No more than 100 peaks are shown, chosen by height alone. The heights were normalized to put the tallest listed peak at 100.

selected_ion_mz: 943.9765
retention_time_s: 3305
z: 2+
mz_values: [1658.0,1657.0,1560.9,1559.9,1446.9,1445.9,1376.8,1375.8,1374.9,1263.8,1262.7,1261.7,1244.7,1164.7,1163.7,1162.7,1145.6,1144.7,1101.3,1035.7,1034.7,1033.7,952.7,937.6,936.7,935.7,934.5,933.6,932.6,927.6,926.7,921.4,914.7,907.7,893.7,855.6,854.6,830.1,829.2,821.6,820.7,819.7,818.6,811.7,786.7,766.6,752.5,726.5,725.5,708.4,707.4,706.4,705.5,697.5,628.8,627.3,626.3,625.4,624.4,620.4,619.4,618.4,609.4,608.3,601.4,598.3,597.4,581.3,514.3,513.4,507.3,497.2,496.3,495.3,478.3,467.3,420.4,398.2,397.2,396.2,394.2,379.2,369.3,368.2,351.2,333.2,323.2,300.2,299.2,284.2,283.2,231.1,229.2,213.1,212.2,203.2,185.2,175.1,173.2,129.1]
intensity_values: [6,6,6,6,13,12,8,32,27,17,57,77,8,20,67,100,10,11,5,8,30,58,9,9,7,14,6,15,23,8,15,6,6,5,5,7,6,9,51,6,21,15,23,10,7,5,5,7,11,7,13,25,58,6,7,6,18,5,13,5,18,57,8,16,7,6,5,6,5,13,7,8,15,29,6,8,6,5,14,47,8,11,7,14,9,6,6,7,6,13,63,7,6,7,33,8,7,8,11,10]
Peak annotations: [(175.1, "y1"), (203.2, "a2"), (231.1, "b2"), (300.2, "a3"), (333.2, "y3"), (420.4, "y4"), (495.3, "b5-H2O"), (513.4, "b5"), (514.3, "b5 13C"), (598.3, "a6"), (601.4, "y6-NH3"), (608.3, "b6-H2O"), (618.4, "y6"), (619.4, "y6 13C"), (626.3, "b6"), (627.3, "b6 13C"), (697.5, "a7"), (705.5, "y7"), (706.4, "y7 13C"), (725.5, "b7"), (818.6, "y8"), (819.7, "y8 13C"), (829.2, "y16 2+"), (854.6, "b8"), (893.7, "y17 2+"), (914.7, "y9-H2O"), (932.6, "y9"), (933.6, "y9 13C"), (937.6, "b9-H2O"), (1033.7, "y10"), (1034.7, "y10 13C"), (1144.7, "y11-H2O"), (1162.7, "y11"), (1163.7, "y11 13C"), (1244.7, "y12-NH3"), (1261.7, "y12"), (1262.7, "y12 13C"), (1374.9, "y13"), (1445.9, "y14"), (1446.9, "y14 13C"), (1559.9, "y15"), (1560.9, "y15 13C"), (1657.0, "y16"), (1658.0, "y16 13C")]
Peptide call: TEPNALVETNLSPTSTGR - near certain
Modifications: none
Molecular formula: C78H131N23O31
Mass error: +0.2 ppm
Bonds covered: 15 of 17
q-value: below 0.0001
From protein: non-specific serine/threonine protein kinase (TGME49_289050, S8EWT9)
Residues: 1757-1774
Species: Toxoplasma gondii
Observed mass: 1885.938 Da

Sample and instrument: Sampled organism(s): Toxoplasma gondii. Cleavage enzyme: trypsin. Note that the instrument was Orbitrap Eclipse. Low-resolution MS/MS; allow 0.5 m/z on fragment masses.